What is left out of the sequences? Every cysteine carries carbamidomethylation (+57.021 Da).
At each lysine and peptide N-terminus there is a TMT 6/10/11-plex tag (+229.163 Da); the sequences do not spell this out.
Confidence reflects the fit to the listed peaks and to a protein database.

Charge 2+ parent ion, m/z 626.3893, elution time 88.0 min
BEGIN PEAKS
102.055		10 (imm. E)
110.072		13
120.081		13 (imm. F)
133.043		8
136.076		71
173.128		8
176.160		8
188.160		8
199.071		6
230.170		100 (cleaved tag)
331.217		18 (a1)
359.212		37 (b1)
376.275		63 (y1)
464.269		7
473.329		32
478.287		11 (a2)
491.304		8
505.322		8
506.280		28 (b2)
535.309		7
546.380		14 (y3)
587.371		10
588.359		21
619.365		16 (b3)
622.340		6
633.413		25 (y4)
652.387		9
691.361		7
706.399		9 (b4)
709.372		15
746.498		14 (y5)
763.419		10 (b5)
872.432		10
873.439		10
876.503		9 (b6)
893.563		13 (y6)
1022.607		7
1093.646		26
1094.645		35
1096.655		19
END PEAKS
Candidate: EFLSGLK (99%)
Modifications: only the fixed ones | Elemental formula: C53[13C]8H100N10[15N]2O15 | Calculated mass: 1250.7640 Da | Mass error: +0.0 ppm | Protein: ECRG4 augurin (ECRG4, A0A8C0QIA5) | Precursor neutral mass: 1250.764 Da | Stretches of unproven order: none
Further peaks fit a co-eluting peptide: YAASSYLSLTPDK [z=3] - b2 464.27, y2 491.30, b3 535.31, y3 588.36, b4 622.34, b5 709.37, b6 872.43

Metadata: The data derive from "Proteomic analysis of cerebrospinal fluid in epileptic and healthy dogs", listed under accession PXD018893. The sample was obtained from Canis lupus familiaris. Experimental condition: material: cerebrospinal fluid. Protein cleavage by trypsin. MS used: Q Exactive Plus.